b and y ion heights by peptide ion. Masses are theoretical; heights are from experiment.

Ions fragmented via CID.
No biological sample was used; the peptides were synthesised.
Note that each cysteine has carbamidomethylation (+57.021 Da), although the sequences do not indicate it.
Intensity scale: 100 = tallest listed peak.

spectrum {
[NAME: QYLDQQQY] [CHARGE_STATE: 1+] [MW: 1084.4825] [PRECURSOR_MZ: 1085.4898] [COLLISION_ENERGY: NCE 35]
# mz  relative abundance  ion
904.416  100  b7
776.357  66  b6
794.368  49  y6
648.299  42  b5
681.284  25  y5
520.240  22  b4
438.198  20  y3
566.257  20  y4
405.213  7  b3
957.431  7  y7
}

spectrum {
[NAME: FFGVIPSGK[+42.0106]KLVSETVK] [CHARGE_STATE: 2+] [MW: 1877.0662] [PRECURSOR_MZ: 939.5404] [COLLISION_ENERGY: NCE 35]
# mz  relative abundance  ion
1314.763  100  y12
1315.777  31  b12
657.885  13  y12++
1427.847  11  y13
451.234  10  b4
714.427  10  y13++
352.166  9  b3
792.472  7  y15++
564.318  5  b5
563.304  4  y5
658.392  4  b12++
1130.678  4  y10
1217.710  4  y11
295.144  3  b2
775.456  3  y7
866.006  3  y16++
662.372  2  y6
763.961  2  y14++
1216.709  2  b11
1531.852  2  b14
347.229  1  y3
537.332  1  y9++
816.953  1  b15++
866.488  1  b16++
1073.656  1  y9
1103.625  1  b10
1583.937  1  y15
}

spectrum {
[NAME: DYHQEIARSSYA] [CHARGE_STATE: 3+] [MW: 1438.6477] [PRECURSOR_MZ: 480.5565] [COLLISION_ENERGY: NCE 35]
# mz  relative abundance  ion
675.807  100  b11++
594.276  44  b10++
654.321  28  y6
393.674  14  b6++
253.118  8  y2
427.182  8  y4
507.244  8  b8++
673.258  8  b5
429.193  7  b7++
581.286  7  y10++
583.283  6  y5
337.132  4  b5++
384.206  4  y7++
550.760  4  b9++
662.818  4  y11++
327.664  3  y6++
448.727  3  y8++
416.156  1  b3
767.405  1  y7
}

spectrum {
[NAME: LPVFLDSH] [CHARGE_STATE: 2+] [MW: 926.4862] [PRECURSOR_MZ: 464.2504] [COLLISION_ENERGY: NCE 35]
# mz  relative abundance  ion
407.708  100  y7++
618.288  32  y5
717.357  29  y6
685.392  24  b6
243.109  22  y2
211.144  12  b2
471.220  10  y4
310.213  9  b3
814.409  9  y7
359.182  7  y6++
358.136  6  y3
457.281  5  b4
156.077  3  y1
570.365  3  b5
772.424  1  b7
}

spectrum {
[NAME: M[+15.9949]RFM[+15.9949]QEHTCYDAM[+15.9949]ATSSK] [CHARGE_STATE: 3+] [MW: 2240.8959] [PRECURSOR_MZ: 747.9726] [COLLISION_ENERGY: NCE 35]
# mz  relative abundance  ion
694.284  100  y12++
711.334  75  y7
726.306  75  b5
766.292  75  b11++
496.707  50  b7++
625.755  50  y11++
627.247  50  b9++
708.778  50  b10++
801.810  50  b12++
855.349  50  b6
989.424  50  y9
1149.455  50  y10
1250.503  50  y11
493.262  25  y5
547.231  25  b8++
826.361  25  y8
992.408  25  b7
}